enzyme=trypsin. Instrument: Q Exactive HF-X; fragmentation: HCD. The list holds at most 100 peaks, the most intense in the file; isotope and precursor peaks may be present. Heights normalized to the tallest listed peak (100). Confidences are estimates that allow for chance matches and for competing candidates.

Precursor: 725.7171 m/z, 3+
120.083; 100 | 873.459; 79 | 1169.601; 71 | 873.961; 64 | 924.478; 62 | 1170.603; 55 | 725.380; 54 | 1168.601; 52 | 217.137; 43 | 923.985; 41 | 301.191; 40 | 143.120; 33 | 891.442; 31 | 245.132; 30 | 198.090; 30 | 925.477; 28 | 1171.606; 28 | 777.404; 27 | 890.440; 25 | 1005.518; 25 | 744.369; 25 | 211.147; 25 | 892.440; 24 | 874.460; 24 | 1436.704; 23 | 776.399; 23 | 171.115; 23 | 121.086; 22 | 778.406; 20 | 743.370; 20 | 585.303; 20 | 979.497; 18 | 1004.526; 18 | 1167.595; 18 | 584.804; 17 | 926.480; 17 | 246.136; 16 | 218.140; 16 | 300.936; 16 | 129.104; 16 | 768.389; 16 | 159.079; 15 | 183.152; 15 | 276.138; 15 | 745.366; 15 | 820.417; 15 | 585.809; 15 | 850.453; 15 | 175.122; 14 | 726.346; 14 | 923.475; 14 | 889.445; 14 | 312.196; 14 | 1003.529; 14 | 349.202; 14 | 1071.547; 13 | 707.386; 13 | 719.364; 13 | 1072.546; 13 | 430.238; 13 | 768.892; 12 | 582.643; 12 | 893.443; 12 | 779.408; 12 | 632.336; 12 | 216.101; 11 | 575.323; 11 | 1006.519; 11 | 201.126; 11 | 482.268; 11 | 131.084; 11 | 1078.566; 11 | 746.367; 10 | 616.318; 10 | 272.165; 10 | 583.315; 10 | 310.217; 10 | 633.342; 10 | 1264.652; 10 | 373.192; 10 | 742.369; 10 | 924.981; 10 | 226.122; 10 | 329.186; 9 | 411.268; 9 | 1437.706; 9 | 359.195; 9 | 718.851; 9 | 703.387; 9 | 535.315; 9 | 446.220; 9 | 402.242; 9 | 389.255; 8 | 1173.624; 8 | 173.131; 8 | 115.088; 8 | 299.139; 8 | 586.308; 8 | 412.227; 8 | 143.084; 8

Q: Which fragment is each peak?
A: 389.255 y3+, 575.323 y5+, 703.387 y6+, 850.453 y7+, 979.497 y8+, 1078.566 y9+, 1264.652 y10+, 1436.704 y12+, 718.851 y12++, 768.389 y13++, 873.459 y15++, 923.985 y16++, 159.079 b2+, 216.101 b3+, 329.186 b4+, 430.238 b5+, 129.104 y1-H2O+, 198.090 b3-H2O+, 412.227 b5-H2O+, 131.084 a2+, 301.191 a4+, 402.242 a5+, 272.165 int(GIT), 310.217 int(PLV), 312.196 int(ITP), 359.195 int(SGIT), 411.268 int(TPLV), 482.268 int(PLVGD), 120.083 imm(F), 121.086 imm(F) isotope, 768.892 y13++ isotope, 873.961 y15++ isotope, 874.460 y15++ 2nd isotope, 1437.706 y12+ isotope

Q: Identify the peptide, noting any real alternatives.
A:
  ASGITPLVGDWVEFQADNKK (near certain, 99%)

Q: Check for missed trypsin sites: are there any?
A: After K19; 1 in total.

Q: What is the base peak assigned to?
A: The m/z 120.083 peak is imm(F), meaning the immonium ion of phenylalanine.

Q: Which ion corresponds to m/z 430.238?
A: m/z 430.238 corresponds to b5+, i.e. the first 5 residues (ASGIT), charge 1+.

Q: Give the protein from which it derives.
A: Small ribosomal subunit biogenesis GTPase RsgA (rsgA, A0A1D2LHF2, Brochothrix thermosphacta), residues 34 to 53.